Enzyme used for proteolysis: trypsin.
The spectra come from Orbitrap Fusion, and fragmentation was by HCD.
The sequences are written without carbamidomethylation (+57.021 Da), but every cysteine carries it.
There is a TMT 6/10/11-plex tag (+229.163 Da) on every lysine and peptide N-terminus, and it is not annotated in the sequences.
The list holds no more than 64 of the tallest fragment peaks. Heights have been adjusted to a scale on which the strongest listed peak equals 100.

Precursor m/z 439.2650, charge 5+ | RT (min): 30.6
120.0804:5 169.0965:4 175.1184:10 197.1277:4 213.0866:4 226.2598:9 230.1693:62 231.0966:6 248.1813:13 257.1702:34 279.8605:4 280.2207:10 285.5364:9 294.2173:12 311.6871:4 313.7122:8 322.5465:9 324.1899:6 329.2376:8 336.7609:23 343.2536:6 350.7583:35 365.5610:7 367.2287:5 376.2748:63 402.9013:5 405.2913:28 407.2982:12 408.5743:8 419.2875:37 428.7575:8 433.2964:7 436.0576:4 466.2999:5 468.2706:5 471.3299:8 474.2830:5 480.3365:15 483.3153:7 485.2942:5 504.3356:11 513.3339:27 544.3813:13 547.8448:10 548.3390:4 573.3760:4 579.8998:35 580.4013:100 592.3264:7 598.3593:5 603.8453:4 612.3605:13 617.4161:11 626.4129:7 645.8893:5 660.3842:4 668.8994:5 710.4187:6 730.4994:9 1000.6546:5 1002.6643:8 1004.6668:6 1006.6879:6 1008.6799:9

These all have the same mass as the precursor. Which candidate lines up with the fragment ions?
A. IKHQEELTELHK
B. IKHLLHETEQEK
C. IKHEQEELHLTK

The peptide is IKHQEELTELHK (A). Matched b and y ions per candidate: 17 for A, 5 for B and 10 for C.

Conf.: 99%
Ions assigned: 376.2748 [y1] | 230.1693 [cleaved tag] | 419.2875 [b3++] | 350.7583 [b2++] | 257.1702 [y2++] | 513.3339 [y2] | 612.3605 [b6++] | 322.5465 [b4+++] | 408.5743 [b6+++] | 313.7122 [y3++] | 428.7575 [y5++] | 365.5610 [b5+++] | 483.3153 [b4++] | 626.4129 [y3] | 710.4187 [b8-H2O++] | 343.2536 [b1] | 668.8994 [b7++] | 485.2942 [y6++] | 603.8453 [b6-NH3++] | 660.3842 [b7-NH3++] | 279.8605 [b3+++]